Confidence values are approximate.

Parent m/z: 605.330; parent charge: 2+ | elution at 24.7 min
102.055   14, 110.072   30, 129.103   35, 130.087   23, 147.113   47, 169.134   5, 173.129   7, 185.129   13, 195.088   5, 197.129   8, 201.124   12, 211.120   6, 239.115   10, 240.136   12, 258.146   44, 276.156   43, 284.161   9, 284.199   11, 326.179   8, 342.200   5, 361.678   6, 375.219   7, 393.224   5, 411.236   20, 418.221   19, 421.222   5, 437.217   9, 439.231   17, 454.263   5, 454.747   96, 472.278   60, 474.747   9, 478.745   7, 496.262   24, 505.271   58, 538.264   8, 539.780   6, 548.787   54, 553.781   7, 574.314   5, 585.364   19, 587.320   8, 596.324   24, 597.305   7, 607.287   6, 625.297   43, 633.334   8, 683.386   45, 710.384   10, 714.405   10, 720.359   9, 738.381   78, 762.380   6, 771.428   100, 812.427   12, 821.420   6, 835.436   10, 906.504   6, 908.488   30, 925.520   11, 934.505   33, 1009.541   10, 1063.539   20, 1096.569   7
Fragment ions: {"102.055": "imm. E", "110.072": "imm. H", "129.103": "y1-H2O", "130.087": "y1-NH3", "147.113": "y1", "169.134": "int PV-CO", "173.129": "a2", "195.088": "int HG", "197.129": "int PV", "201.124": "b2", "211.120": "int TH-CO", "239.115": "int TH", "258.146": "y2-H2O", "276.156": "y2", "284.161": "b3-H2O", "411.236": "a4", "418.221": "b8²⁺", "421.222": "b4-H2O", "437.217": "int HGEL", "439.231": "b4", "454.263": "y4-H2O", "454.747": "y8²⁺", "472.278": "y4", "496.262": "y9-H2O²⁺", "505.271": "y9²⁺", "539.780": "y10-H2O²⁺", "548.787": "y10²⁺", "585.364": "y5", "596.324": "precursor-H2O²⁺", "597.305": "a6", "607.287": "b6-H2O", "625.297": "b6", "710.384": "a7", "714.405": "y6", "738.381": "b7", "771.428": "y7", "835.436": "b8", "906.504": "a9", "908.488": "y8", "934.505": "b9", "1009.541": "y9", "1063.539": "b10", "1096.569": "y10"}
Sequence: LSTHGELPVEK
Estimated probability: 0.99
Runners-up: n/a
Theoretical neutral mass: 1208.6401 Da
Order not shown by the fragments: none

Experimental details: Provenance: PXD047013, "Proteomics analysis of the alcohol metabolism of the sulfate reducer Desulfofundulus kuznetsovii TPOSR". The biological material was derived from Desulfofundulus sp. TPOSR. Sample details: strain: TPOSR (DSM 110707); genome: GCF_011393055.1; material: cells; treatment: lactate (20 mM) as electron donor; time: mid-exponential phase. Digestion protease: trypsin. Precursors were fragmented using HCD; instrument: Orbitrap Exploris 480.